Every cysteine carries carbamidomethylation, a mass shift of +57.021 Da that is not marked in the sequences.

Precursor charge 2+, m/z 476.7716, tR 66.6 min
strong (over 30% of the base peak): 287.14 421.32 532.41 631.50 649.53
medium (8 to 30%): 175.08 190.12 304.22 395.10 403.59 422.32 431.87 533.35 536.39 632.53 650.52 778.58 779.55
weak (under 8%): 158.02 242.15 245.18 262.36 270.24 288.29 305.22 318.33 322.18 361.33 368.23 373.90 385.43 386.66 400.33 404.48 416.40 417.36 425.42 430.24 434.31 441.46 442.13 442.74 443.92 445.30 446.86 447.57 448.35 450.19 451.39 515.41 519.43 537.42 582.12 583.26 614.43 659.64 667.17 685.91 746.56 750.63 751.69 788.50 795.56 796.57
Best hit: FRIDVFR
Confidence: 99%
Other candidates: none found
Modified residues: none; Calculated monoisotopic mass: 951.5290 Da; Share of listed intensity explained: 75%; Backbone bonds with an ion: 6 of 6; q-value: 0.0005; Protein match: Zona pellucida sperm-binding protein 3 (ZP3, P79762); Species: Gallus gallus; Observed mass: 951.529 Da
Peak annotations: 175.08 (y1), 322.18 (y2), 421.32 (y3), 536.39 (y4), 649.53 (y5), 403.59 (y6^2), 304.22 (b2), 417.36 (b3), 532.41 (b4), 631.50 (b5), 778.58 (b6), 788.50 (y6-17), 287.14 (b2-17), 400.33 (b3-17), 515.41 (b4-17), 614.43 (b5-17), 422.32 (y3+i), 533.35 (b4+i), 537.42 (y4+i), 632.53 (b5+i), 650.52 (y5+i), 779.55 (b6+i)

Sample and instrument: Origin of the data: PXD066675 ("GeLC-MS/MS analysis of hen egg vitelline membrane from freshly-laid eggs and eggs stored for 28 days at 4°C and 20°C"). The sample derives from Gallus gallus. Conditions of this sample: strain: Lohmann Tradition laying hens; material: egg vitelline membrane; time: 28 days storage; treatment: storage at 20 °C. The digest was prepared with trypsin. The data come from LTQ Orbitrap Velos. Fragments were measured at unit resolution, so match them within 0.5 m/z.